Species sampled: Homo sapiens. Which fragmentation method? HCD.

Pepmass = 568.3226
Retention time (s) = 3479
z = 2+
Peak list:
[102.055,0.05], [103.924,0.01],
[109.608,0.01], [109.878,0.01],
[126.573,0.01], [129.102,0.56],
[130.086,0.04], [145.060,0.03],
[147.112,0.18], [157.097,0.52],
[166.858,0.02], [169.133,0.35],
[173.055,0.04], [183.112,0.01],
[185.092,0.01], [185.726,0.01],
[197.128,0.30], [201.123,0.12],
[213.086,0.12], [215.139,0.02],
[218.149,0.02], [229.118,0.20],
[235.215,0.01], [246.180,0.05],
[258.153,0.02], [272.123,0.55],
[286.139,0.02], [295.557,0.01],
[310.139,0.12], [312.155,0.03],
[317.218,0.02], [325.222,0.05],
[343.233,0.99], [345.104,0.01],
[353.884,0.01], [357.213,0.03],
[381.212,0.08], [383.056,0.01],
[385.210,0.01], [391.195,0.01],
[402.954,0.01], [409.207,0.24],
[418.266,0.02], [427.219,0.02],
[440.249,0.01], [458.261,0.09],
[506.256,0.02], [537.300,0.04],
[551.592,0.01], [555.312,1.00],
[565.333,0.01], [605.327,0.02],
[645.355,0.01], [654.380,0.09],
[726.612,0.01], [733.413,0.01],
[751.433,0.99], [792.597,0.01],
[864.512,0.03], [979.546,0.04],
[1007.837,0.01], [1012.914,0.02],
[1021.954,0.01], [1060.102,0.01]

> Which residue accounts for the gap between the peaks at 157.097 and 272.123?
The residue matching the gap of 115.026 is aspartate (D), residue mass 115.027.

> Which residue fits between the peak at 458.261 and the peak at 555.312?
The spacing comes out at 97.051. That corresponds to proline (P), residue mass 97.053.

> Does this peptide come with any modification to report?
Yes, it is modified: carbamylation on the N-terminus.

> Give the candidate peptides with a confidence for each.
(carb)-LDIPVPDPVK
Match probability: 99%

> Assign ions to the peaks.
147.112 -> y1, 246.180 -> y2, 343.233 -> y3, 458.261 -> y4, 555.312 -> y5, 654.380 -> y6, 751.433 -> y7, 864.512 -> y8, 979.546 -> y9, 157.097 -> b1, 272.123 -> b2, 385.210 -> b3, 130.086 -> y1-NH3, 325.222 -> y3-H2O, 440.249 -> y4-H2O, 537.300 -> y5-H2O, 129.102 -> a1, 357.213 -> a3, 169.133 -> internal-PV-CO, 185.092 -> internal-PD-CO, 197.128 -> internal-PV, 201.123 -> internal-DI-CO, 213.086 -> internal-PD, 229.118 -> internal-DI, 310.139 -> internal-PDP, 312.155 -> internal-VPD, 409.207 -> internal-PVPD, 506.256 -> internal-PVPDP, 605.327 -> internal-PVPDPV